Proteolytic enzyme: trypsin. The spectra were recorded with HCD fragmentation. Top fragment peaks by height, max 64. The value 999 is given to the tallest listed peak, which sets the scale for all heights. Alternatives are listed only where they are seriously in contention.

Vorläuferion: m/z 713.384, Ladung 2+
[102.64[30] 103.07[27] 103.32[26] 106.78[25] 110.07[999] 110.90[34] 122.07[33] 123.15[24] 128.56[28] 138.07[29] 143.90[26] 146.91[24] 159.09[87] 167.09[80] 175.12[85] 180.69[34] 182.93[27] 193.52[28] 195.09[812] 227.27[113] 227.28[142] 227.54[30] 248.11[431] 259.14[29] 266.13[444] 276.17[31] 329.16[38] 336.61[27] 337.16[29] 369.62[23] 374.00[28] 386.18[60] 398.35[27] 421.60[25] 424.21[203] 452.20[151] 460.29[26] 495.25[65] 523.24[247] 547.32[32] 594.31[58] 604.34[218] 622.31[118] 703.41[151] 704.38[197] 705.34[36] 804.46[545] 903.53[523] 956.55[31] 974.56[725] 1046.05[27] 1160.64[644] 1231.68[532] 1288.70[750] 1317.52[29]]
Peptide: HGAWAVTVGSAITR [firm]
Molecular formula: C63H100N20O18
Calculated mass: 1424.7524 Da
Residues the ladder does not order: A11-I12
Fragment matches: 175.12 [y1]; 276.17 [y2]; 460.29 [y4]; 547.32 [y5]; 604.34 [y6]; 703.41 [y7]; 804.46 [y8]; 903.53 [y9]; 974.56 [y10]; 1160.64 [y11]; 1231.68 [y12]; 1288.70 [y13]; 195.09 [b2]; 266.13 [b3]; 452.20 [b4]; 523.24 [b5]; 622.31 [b6]; 259.14 [y2-NH3]; 956.55 [y10-H2O]; 248.11 [b3-H2O]; 705.34 [b7-H2O]; 167.09 [a2]; 424.21 [a4]; 495.25 [a5]; 594.31 [a6]; 704.38 [p-H2O²⁺]; 329.16 [internal-AWA]; 386.18 [internal-GAWA]; 110.07 [immonium H]; 159.09 [immonium W]